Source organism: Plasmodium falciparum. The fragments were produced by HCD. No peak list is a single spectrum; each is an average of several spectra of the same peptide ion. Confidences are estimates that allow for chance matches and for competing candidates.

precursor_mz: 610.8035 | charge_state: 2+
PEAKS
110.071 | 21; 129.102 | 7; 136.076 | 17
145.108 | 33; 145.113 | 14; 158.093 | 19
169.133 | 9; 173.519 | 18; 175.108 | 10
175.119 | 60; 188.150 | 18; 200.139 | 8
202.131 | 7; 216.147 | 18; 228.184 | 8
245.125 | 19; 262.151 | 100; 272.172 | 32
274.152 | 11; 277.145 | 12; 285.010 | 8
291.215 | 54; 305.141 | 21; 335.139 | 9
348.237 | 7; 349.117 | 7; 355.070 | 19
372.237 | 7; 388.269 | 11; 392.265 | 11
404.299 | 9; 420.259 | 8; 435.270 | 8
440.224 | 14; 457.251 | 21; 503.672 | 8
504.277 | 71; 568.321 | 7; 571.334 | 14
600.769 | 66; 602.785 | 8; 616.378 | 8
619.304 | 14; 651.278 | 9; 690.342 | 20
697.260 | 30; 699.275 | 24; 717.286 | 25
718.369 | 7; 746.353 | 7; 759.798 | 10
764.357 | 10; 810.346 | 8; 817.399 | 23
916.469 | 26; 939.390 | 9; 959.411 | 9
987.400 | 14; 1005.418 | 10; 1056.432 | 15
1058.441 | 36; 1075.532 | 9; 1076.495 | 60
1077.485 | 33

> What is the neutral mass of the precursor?
Evaluating 2 × (m/z − 1.00728) gives 1219.592 Da.

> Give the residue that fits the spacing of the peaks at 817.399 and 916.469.
That is a gap of 99.070, so it matches valine (V) (residue mass 99.068).

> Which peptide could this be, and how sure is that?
{"[iTRAQ4plex]-C[Carbamidomethyl]VSC[Carbamidomethyl]LPGQR": "almost certain"}

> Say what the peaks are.
145.108 -> whole tag; 158.093 -> y_1-NH3; 175.119 -> y_1; 277.145 -> a_1; 305.141 -> b_1; 440.224 -> y_4-NH3; 457.251 -> y_4; 651.278 -> b_4; 746.353 -> b_5-H2O; 764.357 -> b_5; 817.399 -> y_7; 916.469 -> y_8

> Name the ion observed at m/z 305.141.
m/z 305.141 is labelled b_1, which refers to the first residue (C), charge 1+.

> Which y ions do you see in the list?
y1, y4, y7 and y8.